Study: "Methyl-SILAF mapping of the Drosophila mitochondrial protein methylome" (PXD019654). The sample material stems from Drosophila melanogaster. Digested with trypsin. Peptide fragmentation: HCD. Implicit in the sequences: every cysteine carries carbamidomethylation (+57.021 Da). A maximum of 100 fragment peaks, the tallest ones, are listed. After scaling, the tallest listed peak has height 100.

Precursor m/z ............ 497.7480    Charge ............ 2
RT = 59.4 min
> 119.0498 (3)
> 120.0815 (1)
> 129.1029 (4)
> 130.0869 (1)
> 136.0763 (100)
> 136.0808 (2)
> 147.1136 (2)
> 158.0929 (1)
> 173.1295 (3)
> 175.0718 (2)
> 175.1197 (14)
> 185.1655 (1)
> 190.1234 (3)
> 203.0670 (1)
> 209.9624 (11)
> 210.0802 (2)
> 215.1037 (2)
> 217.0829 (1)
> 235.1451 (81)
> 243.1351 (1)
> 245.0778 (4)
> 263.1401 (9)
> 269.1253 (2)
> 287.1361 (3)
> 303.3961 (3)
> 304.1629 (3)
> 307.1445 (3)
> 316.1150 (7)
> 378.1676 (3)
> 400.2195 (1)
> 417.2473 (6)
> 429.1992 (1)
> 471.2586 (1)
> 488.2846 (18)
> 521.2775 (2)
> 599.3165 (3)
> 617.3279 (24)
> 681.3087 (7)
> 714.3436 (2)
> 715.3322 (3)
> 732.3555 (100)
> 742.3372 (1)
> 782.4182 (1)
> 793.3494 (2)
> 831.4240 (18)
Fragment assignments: 175.1197 [y_1], 304.1629 [y_2], 417.2473 [y_3], 488.2846 [y_4], 617.3279 [y_5], 732.3555 [y_6], 831.4240 [y_7], 263.1401 [b_2], 378.1676 [b_3], 158.0929 [y_1-NH3], 287.1361 [y_2-NH3], 400.2195 [y_3-NH3], 471.2586 [y_4-NH3], 599.3165 [y_5-H2O], 714.3436 [y_6-H2O], 715.3322 [y_6-NH3], 235.1451 [a_2], 215.1037 [internal VD], 217.0829 [internal DE-CO], 243.1351 [internal IE], 245.0778 [internal DE], 316.1150 [internal DEA], 429.1992 [internal DEAI], 136.0763 [Imm-Y]
Proposed sequence: YVDEAIER
Estimated confidence: confident
Modifications: none
Monoisotopic mass: 993.4767 Da
Precursor error: +4.7 ppm
Share of listed intensity explained: 88%
Bonds covered: 7 of 7